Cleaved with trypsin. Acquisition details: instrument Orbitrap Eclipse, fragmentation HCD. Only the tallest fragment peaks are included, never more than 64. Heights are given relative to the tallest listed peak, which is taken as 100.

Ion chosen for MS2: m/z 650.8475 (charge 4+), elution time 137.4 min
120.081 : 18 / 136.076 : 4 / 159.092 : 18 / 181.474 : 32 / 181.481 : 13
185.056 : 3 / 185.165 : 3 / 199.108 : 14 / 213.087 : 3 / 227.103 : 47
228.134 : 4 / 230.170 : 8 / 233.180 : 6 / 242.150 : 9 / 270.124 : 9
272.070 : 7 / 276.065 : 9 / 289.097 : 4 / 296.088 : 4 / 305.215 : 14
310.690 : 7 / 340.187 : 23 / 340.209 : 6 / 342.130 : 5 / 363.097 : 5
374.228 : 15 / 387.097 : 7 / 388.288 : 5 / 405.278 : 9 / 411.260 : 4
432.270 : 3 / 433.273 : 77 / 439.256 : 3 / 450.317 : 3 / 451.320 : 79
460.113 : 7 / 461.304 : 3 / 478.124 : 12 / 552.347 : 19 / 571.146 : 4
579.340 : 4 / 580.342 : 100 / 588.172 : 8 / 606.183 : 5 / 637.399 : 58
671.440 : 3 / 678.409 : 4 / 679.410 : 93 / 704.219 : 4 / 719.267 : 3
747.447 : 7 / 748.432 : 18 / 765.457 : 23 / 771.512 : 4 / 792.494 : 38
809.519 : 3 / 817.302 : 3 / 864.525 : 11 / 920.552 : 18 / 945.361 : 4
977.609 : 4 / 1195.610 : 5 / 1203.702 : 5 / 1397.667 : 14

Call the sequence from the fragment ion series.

The precursor at m/z 650.8475, charge 4+, has a neutral mass of 2599.361 Da.

With water plus a proton (19.018) as the starting point, the y ladder from the C-terminus reads:
y1 451.320: +432.302 = K(+304.21)
y2 637.399: +186.079 = W
y3 765.457: +128.058 = Q
y4 864.525: +99.068 = V
y5 977.609: +113.084 = L/I
y7 1203.702: +226.093 = a gap, perhaps E + P
What remains between the final y ion and the whole peptide (MH+)? 1396.67 = residues left unassigned

b ions, from the N-terminus, starting at a proton (1.007):
b1 433.273: +432.266 = Q with the terminal +304.21
b2 580.342: +147.069 = F
b3 679.410: +99.068 = V
b4 792.494: +113.084 = L/I
b5 920.552: +128.058 = Q
b7 1195.610: +275.058 = a gap, perhaps C(+57.02) + D
b9 1397.667: +202.057 = a gap, perhaps D + S

Partial sequence: (tmtpro)-QFVLQ<275.058><202.057><226.093>LVQWK(tmtpro). Any L could be I.

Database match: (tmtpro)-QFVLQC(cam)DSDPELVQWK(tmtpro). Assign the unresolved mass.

The gap of 275.058 is C(cam)D, calculated 275.058.
The gap of 202.057 is SD, calculated 202.059.
The gap of 226.093 is PE, calculated 226.095.
Its calculated mass is 2599.360 Da, and the precursor gives 2599.361.

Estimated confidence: 99%
Explained peaks: y1 = 451.320; y2 = 637.399; y3 = 765.457; y4 = 864.525; y5 = 977.609; y7 = 1203.702; b1 = 433.273; b2 = 580.342; b3 = 679.410; b4 = 792.494; b5 = 920.552; b7 = 1195.610; b9 = 1397.667; y2-NH3++ = 310.690; y3-H2O = 747.447; y3-NH3 = 748.432; a1 = 405.278; a2 = 552.347; int. PE-CO = 199.108; int. DP = 213.087; int. PE = 227.103; int. VQ = 228.134; int. LQ = 242.150; int. C(cam)D = 276.065; int. QC(cam) = 289.097; int. PEL = 340.187; int. DPE = 342.130; int. C(cam)DS = 363.097; int. PELV = 439.256; int. C(cam)DSD = 478.124; imm(F) = 120.081; imm(W) = 159.092; whole tag = 305.215